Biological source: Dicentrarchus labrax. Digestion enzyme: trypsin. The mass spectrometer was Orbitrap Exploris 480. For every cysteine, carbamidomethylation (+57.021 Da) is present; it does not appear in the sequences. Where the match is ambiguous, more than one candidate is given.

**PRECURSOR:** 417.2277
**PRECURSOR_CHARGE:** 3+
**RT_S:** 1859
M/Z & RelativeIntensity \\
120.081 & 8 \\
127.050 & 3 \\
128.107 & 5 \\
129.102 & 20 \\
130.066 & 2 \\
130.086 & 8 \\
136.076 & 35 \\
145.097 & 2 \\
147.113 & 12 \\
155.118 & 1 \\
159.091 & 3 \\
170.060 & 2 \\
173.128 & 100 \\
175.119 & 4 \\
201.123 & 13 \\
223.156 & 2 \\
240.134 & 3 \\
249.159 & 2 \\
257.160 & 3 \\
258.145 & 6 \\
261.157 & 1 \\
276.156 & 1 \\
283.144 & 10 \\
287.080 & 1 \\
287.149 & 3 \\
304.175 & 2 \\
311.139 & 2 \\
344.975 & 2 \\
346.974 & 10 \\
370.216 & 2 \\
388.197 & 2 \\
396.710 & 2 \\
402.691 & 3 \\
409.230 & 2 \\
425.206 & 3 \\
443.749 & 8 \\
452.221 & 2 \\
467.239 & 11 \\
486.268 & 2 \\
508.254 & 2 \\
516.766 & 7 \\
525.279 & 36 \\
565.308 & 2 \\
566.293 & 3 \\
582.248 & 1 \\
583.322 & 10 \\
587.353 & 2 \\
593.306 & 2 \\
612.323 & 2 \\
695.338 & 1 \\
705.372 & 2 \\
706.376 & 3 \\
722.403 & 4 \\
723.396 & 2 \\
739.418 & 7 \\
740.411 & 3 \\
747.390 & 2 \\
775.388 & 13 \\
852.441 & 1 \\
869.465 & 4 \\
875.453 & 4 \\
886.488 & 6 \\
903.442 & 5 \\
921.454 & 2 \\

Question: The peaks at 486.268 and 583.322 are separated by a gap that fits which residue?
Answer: Between the peaks lies a gap of 97.054, matching proline (P), for which the residue mass is 97.053.

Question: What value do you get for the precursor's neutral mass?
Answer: Take the m/z, subtract 1.00728, multiply what remains by 3, and you get 1248.661 Da.

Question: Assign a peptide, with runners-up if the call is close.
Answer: SIYFRPPNQK [99%]

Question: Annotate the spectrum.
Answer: y1 at 147.113, y4 at 486.268, y5 at 583.322, y6 at 739.418, y6++ at 370.216, y7 at 886.488, y7++ at 443.749, y8++ at 525.279, b2 at 201.123, y1-H2O at 129.102, y1-NH3 at 130.086, y2-H2O at 257.160, y2-NH3 at 258.145, y5-NH3 at 566.293, y6-NH3 at 722.403, y7-NH3 at 869.465, y8-NH3++ at 516.766, b6-NH3 at 747.390, a2 at 173.128, internal YF-CO at 283.144, internal FR at 304.175, internal YF at 311.139, internal YFR at 467.239, imm F at 120.081, imm Y at 136.076

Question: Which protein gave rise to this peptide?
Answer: Alpha-2-macroglobulin (LOC127362918, A0A8P4G962), residues 692 to 701.